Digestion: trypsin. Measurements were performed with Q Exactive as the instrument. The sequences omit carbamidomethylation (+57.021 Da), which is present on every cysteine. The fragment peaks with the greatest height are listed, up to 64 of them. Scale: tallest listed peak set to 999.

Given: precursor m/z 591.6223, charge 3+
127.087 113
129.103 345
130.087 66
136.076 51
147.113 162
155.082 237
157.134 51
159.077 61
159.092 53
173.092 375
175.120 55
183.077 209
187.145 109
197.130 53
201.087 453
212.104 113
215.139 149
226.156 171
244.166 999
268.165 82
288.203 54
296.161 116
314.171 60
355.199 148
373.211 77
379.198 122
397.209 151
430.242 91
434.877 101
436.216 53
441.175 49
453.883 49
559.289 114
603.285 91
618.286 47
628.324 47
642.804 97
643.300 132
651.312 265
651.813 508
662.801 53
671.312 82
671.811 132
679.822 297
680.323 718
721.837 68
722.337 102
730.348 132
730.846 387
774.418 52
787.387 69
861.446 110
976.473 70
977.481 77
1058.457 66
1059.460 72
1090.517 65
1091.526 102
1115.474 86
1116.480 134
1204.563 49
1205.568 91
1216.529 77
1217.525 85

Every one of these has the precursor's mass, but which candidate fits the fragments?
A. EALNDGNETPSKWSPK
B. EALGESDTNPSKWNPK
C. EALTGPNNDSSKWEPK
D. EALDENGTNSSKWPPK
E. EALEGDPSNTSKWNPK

(C)
For the b and y ions, the match counts are 6 for A, 5 for B, 14 for C, 5 for D and 5 for E.

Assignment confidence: 99%
Assignments: 127.087 -> int(GP-CO) | 129.103 -> y1-H2O | 130.087 -> y1-NH3 | 147.113 -> y1 | 155.082 -> int(GP) | 159.077 -> int(TG) | 159.092 -> Imm-W | 173.092 -> a2 | 183.077 -> b2-H2O | 187.145 -> int(LT-CO) | 197.130 -> int(LT-H2O) | 201.087 -> b2 | 212.104 -> int(PN) | 215.139 -> int(LT) | 226.156 -> y2-H2O | 244.166 -> y2 | 296.161 -> b3-H2O | 314.171 -> b3 | 355.199 -> y3-H2O | 373.211 -> y3 | 379.198 -> y6-NH3 2+ | 397.209 -> b4-H2O | 441.175 -> int(PNND) | 559.289 -> y4 | 642.804 -> y11-NH3 2+ | 651.312 -> y11 2+ | 671.312 -> y12-NH3 2+ | 671.811 -> y12-NH3 2+ M+1 | 679.822 -> y12 2+ | 721.837 -> y13-NH3 2+ | 722.337 -> y13-NH3 2+ M+1 | 730.348 -> y13 2+ | 774.418 -> y6 | 861.446 -> y7 | 976.473 -> y8 | 977.481 -> y8 M+1 | 1090.517 -> y9 | 1204.563 -> y10